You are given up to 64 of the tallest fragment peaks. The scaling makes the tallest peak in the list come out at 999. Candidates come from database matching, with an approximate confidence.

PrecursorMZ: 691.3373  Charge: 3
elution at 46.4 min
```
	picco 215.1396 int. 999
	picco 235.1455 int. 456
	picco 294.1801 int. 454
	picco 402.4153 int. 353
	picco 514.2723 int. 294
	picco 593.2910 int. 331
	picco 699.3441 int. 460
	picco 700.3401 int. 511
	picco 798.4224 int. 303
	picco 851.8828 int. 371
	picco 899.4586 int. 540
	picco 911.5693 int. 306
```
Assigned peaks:
ion	m/z
y2 +FK	294.1801
y6	699.3441
y8 +TV	899.4586
a2	215.1396
Ranked matches:
#1 EIKPEMDSDKTVANGYFK	90%
PTMs: none; Chemical formula: C91H142N22O31S; Mass error: -1.5 ppm; Bonds covered: 3 of 17; Source protein: Zinc ABC transporter substrate-binding protein AdcA (IGS65_001820, A0AAX1K462); Position in protein: 316-333; Protein's organism: Streptococcus mutans; Order not fixed by the main ion series: E1-K10, T11-V12, A13-Y16, F17-K18

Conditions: Organism of origin: Streptococcus mutans serotype C. Recorded for this sample: material: cytoplasmic membrane; medium: Terleckyj defined medium; genotype: sfp deletion. The proteins underwent trypsin digestion. The measurements were made on Q Exactive HF.